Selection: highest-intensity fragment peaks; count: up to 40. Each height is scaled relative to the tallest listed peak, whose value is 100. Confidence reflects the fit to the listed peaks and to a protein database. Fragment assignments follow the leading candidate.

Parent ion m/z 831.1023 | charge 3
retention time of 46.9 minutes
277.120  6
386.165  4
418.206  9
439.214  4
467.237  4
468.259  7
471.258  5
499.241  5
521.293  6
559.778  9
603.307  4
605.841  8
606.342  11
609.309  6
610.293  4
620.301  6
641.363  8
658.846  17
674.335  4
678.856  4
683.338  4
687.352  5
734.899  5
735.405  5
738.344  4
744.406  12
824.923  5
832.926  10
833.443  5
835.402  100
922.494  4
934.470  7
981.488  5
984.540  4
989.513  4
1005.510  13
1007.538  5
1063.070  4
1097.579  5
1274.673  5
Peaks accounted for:
610.293 y5
738.344 y7
835.402 y8
418.206 y8++
934.470 y9
1005.510 y10
1274.673 y13
277.120 b2
620.301 b5
678.856 y14-NH3++
735.405 y15-NH3++
386.165 internal NAAE
Peptide call: EFPVFNAAELVVGIAVPGAGNYTR
Confidence: 90%
Formula: C115H175N29O33
Precursor mass error: -2.3 ppm
Matched intensity: 49%
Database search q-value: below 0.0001
From protein: Aspartate--tRNA ligase (aspS, A0AAC9D0I2)
Measured neutral mass: 2490.285 Da

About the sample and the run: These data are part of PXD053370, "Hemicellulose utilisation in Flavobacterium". The biological material was derived from Flavobacterium sp. F52. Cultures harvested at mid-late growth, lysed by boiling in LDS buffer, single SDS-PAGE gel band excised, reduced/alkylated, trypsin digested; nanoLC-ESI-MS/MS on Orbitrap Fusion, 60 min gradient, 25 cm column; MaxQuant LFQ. Sample details: strain: DSM2064 (UW101); material: whole cells; medium: minimal A medium with xyloglucan. Peptides were generated by digestion with trypsin. Measurements were performed with Orbitrap Fusion as the instrument.